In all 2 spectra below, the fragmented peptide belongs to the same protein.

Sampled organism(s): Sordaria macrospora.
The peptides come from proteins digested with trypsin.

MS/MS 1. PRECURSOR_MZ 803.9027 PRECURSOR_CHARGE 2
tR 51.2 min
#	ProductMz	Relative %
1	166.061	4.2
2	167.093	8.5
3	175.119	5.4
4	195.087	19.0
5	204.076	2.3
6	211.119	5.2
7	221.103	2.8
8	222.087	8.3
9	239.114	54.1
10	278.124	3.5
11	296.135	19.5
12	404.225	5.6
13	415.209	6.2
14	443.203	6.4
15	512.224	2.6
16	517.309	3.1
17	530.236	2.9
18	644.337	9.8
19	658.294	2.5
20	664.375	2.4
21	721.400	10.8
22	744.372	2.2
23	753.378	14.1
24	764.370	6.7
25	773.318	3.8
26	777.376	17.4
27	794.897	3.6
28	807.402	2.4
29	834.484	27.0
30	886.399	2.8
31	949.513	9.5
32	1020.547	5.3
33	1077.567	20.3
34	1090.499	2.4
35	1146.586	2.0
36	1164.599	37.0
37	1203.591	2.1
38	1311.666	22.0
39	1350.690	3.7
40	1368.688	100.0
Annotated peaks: y1 +R (175.119), y3 +TQ (404.225), y4 +I (517.309), y5 +F (664.375), y6 +G (721.400), y7 +L (834.484), y8 +D (949.513), y9 +A (1020.547), y10 +G (1077.567), y11 +S (1164.599), y12 +F (1311.666), y13 +G (1368.688), y14^2 +H (753.378), b2 +TH (239.114), b3 +G (296.135), b4 +F (443.203), b5 +S (530.236), b7 +GA (658.294), b8 +D (773.318), b9 +L (886.399), b11 +GF (1090.499), y11-H2O (1146.586), y13-H2O (1350.690), y14-H2O^2 (744.372), b2-H2O (221.103), b3-H2O (278.124), b5-H2O (512.224), a2 (211.119), a4 (415.209), precursor-H2O^2 (794.897), int(HG-CO) (167.093), int(HG) (195.087)
Top hit: THGFSGADLGFITQR (99%)

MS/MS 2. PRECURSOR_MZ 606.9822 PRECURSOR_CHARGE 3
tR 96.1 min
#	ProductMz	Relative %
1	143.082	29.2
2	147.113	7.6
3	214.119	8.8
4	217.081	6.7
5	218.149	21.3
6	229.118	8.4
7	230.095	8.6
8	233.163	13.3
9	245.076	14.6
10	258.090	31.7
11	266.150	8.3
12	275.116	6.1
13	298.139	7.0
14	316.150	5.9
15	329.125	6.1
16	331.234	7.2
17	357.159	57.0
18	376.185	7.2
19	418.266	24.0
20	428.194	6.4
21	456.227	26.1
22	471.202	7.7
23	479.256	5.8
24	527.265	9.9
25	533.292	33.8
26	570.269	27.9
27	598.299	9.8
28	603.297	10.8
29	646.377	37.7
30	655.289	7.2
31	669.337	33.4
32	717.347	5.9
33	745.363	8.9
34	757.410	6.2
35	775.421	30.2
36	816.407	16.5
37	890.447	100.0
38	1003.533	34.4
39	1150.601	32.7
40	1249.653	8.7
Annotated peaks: y1 +K (147.113), y2 +A (218.149), y3 +I (331.234), y4 +S (418.266), y5 +D (533.292), y6 +L (646.377), y7 +E (775.421), y8 +D (890.447), y9 +L (1003.533), y10 +F (1150.601), b2 +AA (143.082), b3 +A (214.119), b5 +PC[Carbamidomethyl] (471.202), b6 +V (570.269), b7 +V (669.337), b8 +F (816.407), y7-H2O (757.410), int(DE-CO) (217.081), int(LD) (229.118), int(PC[Carbamidomethyl]-CO) (230.095), int(DE) (245.076), int(PC[Carbamidomethyl]) (258.090), int(LDS-H2O) (298.139), int(LDS) (316.150), int(APC[Carbamidomethyl]) (329.125), int(PC[Carbamidomethyl]V) (357.159), int(FLD) (376.185), int(APC[Carbamidomethyl]V) (428.194), int(PC[Carbamidomethyl]VV) (456.227), int(PC[Carbamidomethyl]VVF) (603.297)
Top hit: AAAPC[Carbamidomethyl]VVFLDELDSIAK (99%)

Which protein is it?
CDC48 protein (SMACR_00109, A0A8S8ZNS3).

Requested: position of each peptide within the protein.
AAAPCVVFLDELDSIAK (589-605), THGFSGADLGFITQR (700-714).

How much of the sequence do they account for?
Coverage 4% (32/824 residues).